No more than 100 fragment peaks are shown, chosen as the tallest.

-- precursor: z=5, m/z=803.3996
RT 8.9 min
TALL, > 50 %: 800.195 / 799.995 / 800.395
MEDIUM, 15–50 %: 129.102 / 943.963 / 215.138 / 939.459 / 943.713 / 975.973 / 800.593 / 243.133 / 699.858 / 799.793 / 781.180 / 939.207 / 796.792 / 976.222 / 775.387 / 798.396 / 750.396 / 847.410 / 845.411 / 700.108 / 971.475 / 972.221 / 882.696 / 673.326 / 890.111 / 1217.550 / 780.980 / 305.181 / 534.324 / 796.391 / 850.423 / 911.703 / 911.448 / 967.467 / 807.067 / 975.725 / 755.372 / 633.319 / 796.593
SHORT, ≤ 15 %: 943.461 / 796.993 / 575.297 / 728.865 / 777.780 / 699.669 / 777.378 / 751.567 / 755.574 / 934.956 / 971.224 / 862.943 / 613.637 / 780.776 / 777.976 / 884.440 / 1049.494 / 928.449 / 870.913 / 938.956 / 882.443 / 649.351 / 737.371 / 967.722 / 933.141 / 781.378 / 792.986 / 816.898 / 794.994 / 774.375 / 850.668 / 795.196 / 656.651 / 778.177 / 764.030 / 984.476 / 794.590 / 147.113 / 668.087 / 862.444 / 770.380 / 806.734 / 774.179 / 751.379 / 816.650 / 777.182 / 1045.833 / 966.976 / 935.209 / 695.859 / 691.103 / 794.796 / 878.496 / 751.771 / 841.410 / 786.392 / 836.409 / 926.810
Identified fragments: 129.102 (y1-H2O), 147.113 (y1), 215.138 (a2), 243.133 (b2), 305.181 (y3), 534.324 (y5), 575.297 (y16+++), 613.637 (y17+++), 633.319 (y12++), 649.351 (y6), 656.651 (y18+++), 673.326 (b11++), 699.669 (y19+++), 728.865 (b12-NH3++), 737.371 (b12++), 750.396 (y7), 764.030 (b19+++), 775.387 (y21+++), 780.776 (y34^5), 780.980 (y34^5 13C), 781.180 (y34^5 13C2), 781.378 (y34^5 13C3), 798.396 (y15++), 799.793 (prec-H2O^5), 799.995 (prec-NH3^5), 800.195 (prec-NH3^5 13C), 800.395 (prec-NH3^5 13C2), 800.593 (prec-NH3^5 13C3), 806.734 (b20+++), 807.067 (b20+++ 13C), 836.409 (b14-H2O++), 845.411 (b14++), 847.410 (y23+++), 862.444 (y16++), 862.943 (y16++ 13C), 878.496 (y8), 890.111 (y24+++), 911.448 (y17-NH3++), 975.973 (y18-NH3++), 984.476 (y18++), 1045.833 (b27+++), 1217.550 (b10)
Best candidate: IEEDKKETEDKKTDVKEEDKSKDNSGEKTDTKGTK - 0.99
Calculated mass: 4011.9608 Da; Error: +0.2 ppm; Observed mass: 4011.962 Da

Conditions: Sample from Homo sapiens. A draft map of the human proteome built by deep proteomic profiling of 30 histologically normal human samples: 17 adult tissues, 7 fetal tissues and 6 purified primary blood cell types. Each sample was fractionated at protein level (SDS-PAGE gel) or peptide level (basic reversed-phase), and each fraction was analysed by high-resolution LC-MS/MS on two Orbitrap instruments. Conditions of this sample: clinical group: histologically normal; time: fetal; material: heart; extract: basic reversed-phase peptide fractionation; method: basic reversed-phase fractionation, LTQ Orbitrap Elite; fraction: 21. For digestion, trypsin was used. The fragmentation method was HCD.